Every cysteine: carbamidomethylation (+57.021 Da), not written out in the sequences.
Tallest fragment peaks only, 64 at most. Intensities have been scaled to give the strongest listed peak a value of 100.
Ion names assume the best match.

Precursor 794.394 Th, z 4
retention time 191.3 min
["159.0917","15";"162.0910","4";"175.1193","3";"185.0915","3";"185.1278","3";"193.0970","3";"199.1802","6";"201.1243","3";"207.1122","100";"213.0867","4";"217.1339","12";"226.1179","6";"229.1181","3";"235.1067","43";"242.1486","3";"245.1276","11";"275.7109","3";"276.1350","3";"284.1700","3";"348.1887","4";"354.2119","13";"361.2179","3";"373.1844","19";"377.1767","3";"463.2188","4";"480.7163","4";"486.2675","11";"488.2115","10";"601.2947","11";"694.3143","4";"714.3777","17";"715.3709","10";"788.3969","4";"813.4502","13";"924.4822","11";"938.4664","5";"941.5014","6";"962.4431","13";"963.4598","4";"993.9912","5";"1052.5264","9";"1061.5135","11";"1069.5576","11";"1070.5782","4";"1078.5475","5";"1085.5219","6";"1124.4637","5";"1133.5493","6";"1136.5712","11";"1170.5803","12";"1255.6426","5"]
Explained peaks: y2 at 284.17 | y4 at 486.27 | y5 at 601.29 | y6 at 714.38 | y7 at 813.45 | y8 at 941.50 | y9 at 1069.56 | y10 at 1255.64 | y16(2+) at 993.99 | y19(2+) at 1170.58 | b2 at 235.11 | b3 at 348.19 | b4 at 463.22 | y8-NH3 at 924.48 | y9-NH3 at 1052.53 | a2 at 207.11 | DP-CO internal at 185.09 | LD-CO internal at 201.12 | DP internal at 213.09 | PF-CO internal at 217.13 | QP internal at 226.12 | LD internal at 229.12 | PF internal at 245.13 | FQ internal at 276.14 | PQK internal at 354.21 | PFQ internal at 373.18 | DPFQ internal at 488.21 | W immonium at 159.09
Ranked matches:
1. SFLDPFQPQKPEETQFWQQVLDTTHK - very strong, 99%
Mods: none
Formula: C146H212N36O44
Intensity explained: 75%
Bond coverage: 13 of 25
Protein match: Probable peptidase (PA2973, Q9HZN1)
Species: Pseudomonas aeruginosa
Neutral mass: 3173.547 Da

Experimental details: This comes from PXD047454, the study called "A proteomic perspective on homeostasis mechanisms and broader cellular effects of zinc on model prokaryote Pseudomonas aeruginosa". Sample: Pseudomonas aeruginosa PAO1. Recorded for this sample: material: cells; medium: M9 minimal medium; time: 16 h (mid-log phase). Protease for the digest: trypsin. Note that the instrument was Q Exactive.